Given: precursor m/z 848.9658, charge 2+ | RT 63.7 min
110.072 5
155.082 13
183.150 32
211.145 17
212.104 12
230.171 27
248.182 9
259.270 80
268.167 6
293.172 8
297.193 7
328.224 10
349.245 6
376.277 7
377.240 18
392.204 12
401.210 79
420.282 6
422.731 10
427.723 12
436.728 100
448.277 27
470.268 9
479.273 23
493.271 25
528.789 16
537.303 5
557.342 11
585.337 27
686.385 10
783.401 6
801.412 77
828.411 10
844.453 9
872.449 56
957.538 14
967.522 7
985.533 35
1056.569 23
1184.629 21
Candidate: [TMT6plex]-FAHTDAIAQAGGPLV, near certain
Theoretical neutral mass: 1695.9147 Da
Precursor error: +1.4 ppm
Share of listed intensity explained: 58%
Bonds covered: 10 of 14
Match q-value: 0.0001
Precursor neutral mass: 1695.917 Da
Order not fixed by the main ion series: A10-G12, P13-V15
Explained peaks: imm H (110.072), int(GP) (155.082), int(PL-CO) (183.150), int(PL) (211.145), int(GGP) (212.104), whole tag (230.171), int(GPL) (268.167), y3 (328.224), a1 (349.245), b1 (377.240), a2 (420.282), b2 (448.277), b7++ (493.271), b8++ (528.789), a3 (557.342), b3 (585.337), b4 (686.385), b5-H2O (783.401), b5 (801.412), a6 (844.453), b6 (872.449), a7 (957.538), b7-H2O (967.522), b7 (985.533), b8 (1056.569), b9 (1184.629)

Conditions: Biological source: Bacillus subtilis PY79. Experimental condition: strain: PY79; material: mature spores; extract: high pH reversed-phase peptide fraction; fraction: 4. enzyme=trypsin. For these measurements the instrument was Orbitrap Fusion.